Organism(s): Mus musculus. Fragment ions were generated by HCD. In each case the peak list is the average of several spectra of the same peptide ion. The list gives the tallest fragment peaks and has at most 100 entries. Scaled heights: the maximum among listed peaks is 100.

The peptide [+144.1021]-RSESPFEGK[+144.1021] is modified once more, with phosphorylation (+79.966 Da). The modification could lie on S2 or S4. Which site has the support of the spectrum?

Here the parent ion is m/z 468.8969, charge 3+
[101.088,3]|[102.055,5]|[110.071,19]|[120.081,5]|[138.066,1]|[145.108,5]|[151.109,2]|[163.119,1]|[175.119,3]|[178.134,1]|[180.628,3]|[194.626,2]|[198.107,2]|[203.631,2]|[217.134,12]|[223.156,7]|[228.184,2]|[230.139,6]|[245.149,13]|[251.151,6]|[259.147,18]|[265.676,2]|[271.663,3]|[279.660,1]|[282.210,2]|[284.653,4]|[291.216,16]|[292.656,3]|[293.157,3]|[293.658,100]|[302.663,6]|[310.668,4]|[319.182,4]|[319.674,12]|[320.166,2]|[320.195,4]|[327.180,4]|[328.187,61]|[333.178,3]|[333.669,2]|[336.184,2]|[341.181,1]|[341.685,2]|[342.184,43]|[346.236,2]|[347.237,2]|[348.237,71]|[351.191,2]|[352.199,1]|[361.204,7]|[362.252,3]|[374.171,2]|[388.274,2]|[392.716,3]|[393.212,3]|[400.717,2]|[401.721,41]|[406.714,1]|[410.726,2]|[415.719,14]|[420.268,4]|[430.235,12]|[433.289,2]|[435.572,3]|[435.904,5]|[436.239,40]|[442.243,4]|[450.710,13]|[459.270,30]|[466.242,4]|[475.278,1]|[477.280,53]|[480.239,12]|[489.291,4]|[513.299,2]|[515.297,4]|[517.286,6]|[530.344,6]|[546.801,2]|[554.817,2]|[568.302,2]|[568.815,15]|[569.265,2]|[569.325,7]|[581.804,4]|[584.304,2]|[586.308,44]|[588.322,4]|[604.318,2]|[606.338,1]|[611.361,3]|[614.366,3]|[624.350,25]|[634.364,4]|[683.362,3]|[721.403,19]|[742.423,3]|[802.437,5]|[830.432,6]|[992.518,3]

It is S4, and not S2, that fits b2^2 at 194.626, b3^2 at 259.147 and b3 at 517.286. S4 carries the modification: [+144.1021]-RSES[+79.9663]PFEGK[+144.1021].

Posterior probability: 99%
Peak annotations: imm(E) = 102.055; imm(F) = 120.081; whole tag = 145.108; b1^2 = 151.109; b2^2 = 194.626; y3-H2O^2 = 230.139; b3^2 = 259.147; y1 = 291.216; b4-H3PO4^2 = 293.658; b5-H3PO4^2 = 342.184; y2 = 348.237; y5-H2O^2 = 352.199; y5^2 = 361.204; internal-PFE = 374.171; b6-H3PO4^2 = 415.719; p-H3PO4^3 = 436.239; y3-H2O = 459.270; y3 = 477.280; b7-H3PO4^2 = 480.239; a3 = 489.291; b3 = 517.286; b4-H3PO4 = 586.308; y4-H2O = 606.338; y4 = 624.350; b5-H3PO4 = 683.362; y5 = 721.403; b6-H3PO4 = 830.432